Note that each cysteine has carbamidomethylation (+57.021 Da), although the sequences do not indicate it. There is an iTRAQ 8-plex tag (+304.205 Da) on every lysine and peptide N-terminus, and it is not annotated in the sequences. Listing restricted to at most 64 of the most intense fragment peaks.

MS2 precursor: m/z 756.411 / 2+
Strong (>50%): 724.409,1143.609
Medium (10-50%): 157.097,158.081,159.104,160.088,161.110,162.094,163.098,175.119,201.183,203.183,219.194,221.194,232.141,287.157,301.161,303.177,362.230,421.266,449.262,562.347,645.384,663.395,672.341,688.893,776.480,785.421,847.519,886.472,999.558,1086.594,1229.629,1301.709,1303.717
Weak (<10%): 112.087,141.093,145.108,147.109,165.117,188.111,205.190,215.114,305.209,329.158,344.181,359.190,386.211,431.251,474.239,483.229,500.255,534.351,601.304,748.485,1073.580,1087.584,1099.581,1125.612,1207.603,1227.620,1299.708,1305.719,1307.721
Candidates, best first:
  GSITIATNM(ox)AGR, 99%
Formula: C55[13C]7H110N19[15N]O21S
Explained intensity: 41%
Bonds covered: 9 of 11
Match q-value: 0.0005
Taxon: Phaeodactylum tricornutum
Residues the ladder does not order: T7-M9
Fragment assignments:
724.409 precursor-CH4SO²⁺
362.230 b1
449.262 b2
175.119 y1
886.472 y9-CH4SO
663.395 b4
672.341 y7-CH4SO
1086.594 y11-CH4SO
303.177 y3
999.558 y10-CH4SO
562.347 b3
785.421 y8-CH4SO
421.266 a2
776.480 b5
847.519 b6
645.384 b4-H2O
232.141 y2
534.351 a3
431.251 b2-H2O
601.304 y6-CH4SO
500.255 y5-CH4SO
748.485 a5
215.114 y2-NH3
112.087 immonium R-NH3
386.211 y4-CH4SO

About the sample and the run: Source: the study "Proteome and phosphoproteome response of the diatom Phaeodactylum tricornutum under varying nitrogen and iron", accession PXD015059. Source species: Phaeodactylum tricornutum. Digestion was done with trypsin. Instrument for these spectra: LTQ Orbitrap Velos.